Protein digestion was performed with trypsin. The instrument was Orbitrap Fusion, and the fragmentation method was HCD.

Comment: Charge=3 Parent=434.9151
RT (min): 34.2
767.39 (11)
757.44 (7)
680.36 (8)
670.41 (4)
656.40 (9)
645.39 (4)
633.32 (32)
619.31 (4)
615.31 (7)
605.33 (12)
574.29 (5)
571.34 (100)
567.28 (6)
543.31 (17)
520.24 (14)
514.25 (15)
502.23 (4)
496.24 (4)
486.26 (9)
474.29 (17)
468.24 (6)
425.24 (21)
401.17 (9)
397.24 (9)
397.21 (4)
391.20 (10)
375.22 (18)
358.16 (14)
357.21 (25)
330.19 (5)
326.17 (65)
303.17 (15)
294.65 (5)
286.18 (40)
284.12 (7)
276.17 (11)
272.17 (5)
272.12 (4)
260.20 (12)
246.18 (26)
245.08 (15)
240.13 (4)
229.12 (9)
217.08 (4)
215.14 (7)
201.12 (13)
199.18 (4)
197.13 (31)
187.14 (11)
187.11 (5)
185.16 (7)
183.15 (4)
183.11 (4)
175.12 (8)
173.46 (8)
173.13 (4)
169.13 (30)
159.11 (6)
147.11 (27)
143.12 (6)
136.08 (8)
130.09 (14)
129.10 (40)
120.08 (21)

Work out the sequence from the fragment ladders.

The precursor ion at m/z 434.9151 carries charge 3+, so its neutral mass is 1301.723 Da.

y series, C-terminal end first, starting from the mass of water plus a proton (19.018):
y1 147.11: +128.09 = K
y2 246.18: +99.07 = V
y3 375.22: +129.04 = E
y4 474.29: +99.07 = V
y5 571.34: +97.05 = P
y6 670.41: +99.07 = V
What is left from the last y ion to MH+: 632.32 = residues left unassigned

From a start of one proton (1.007), the b ions read from the N-terminal end:
b2 276.17: +275.16 = a mass that would fit F + K
b3 391.20: +115.03 = D
b4 520.24: +129.04 = E
b5 633.32: +113.08 = L/I

Result: [275.16]DELVPVEVK, incomplete where a mass is shown. Read L as L or I.

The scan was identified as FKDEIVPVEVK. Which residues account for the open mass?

275.16 = FK (calculated 275.163)
Its calculated mass is 1301.723 Da, and the precursor gives 1301.723.

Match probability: 99%
What each peak is: y5+ (571.34) | int(PVE) (326.17) | y5++ (286.18) | y1-H2O+ (129.10) | b5+ (633.32) | int(VP) (197.13) | int(VP-CO) (169.13) | y1+ (147.11) | y2+ (246.18) | y3-H2O+ (357.21) | int(VPVE) (425.24) | Imm-F (120.08) | y3+ (375.22) | y4+ (474.29) | int(DE) (245.08) | b4+ (520.24) | y1-NH3+ (130.09) | int(DEI) (358.16) | int(VE-CO) (201.12) | a5+ (605.33) | b2+ (276.17) | b3+ (391.20) | int(VE) (229.12) | int(KDEI) (486.26) | b5-H2O+ (615.31) | y6+ (670.41) | int(DE-CO) (217.08) | b4-H2O+ (502.23)